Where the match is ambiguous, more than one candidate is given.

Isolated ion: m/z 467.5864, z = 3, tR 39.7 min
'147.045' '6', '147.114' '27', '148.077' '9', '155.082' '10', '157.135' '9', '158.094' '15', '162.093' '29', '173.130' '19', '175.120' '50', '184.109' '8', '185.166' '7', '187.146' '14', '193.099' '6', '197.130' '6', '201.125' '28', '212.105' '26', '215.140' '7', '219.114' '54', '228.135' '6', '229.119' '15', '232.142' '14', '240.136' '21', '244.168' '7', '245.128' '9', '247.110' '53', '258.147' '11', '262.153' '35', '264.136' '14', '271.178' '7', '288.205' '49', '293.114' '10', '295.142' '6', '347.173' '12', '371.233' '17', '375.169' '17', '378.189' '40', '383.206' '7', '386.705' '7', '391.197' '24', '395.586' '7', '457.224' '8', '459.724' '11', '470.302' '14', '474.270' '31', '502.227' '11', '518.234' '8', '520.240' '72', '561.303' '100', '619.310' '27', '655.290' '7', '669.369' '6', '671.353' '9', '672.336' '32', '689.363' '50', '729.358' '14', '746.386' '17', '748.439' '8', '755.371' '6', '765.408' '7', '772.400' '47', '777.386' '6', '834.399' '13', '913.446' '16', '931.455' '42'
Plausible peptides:
  VEKIPGGTVEESR, very high
Modifications: none
Elemental formula: C59H101N17O22
Calculated mass: 1399.7307 Da
Mass error: +4.7 ppm
Cleavages seen: 9 of 12
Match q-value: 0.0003
Order not fixed by the main ion series: V1-E2, K3-I4, G7-T8
Fragment annotation:
m/z 158.09: y_1-NH3
m/z 175.12: y_1
m/z 201.13: a_2
m/z 212.11: internal PGG
m/z 229.12: b_2
m/z 240.14: internal GTV-H2O
m/z 245.13: y_2-NH3
m/z 258.15: internal GTV
m/z 262.15: y_2
m/z 371.23: internal EKI
m/z 391.20: y_3
m/z 457.22: y_9-H2O(2+)
m/z 470.30: b_4
m/z 502.23: y_4-H2O
m/z 520.24: y_4
m/z 561.30: b_11-H2O(2+)
m/z 619.31: y_5
m/z 777.39: y_7
m/z 834.40: y_8
m/z 913.45: y_9-H2O
m/z 931.46: y_9

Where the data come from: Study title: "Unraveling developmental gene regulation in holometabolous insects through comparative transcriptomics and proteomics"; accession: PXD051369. Sample organism: Bombyx mori. Proteins were subjected to digestion with trypsin. Spectra from Orbitrap Exploris 480, fragmentation method HCD.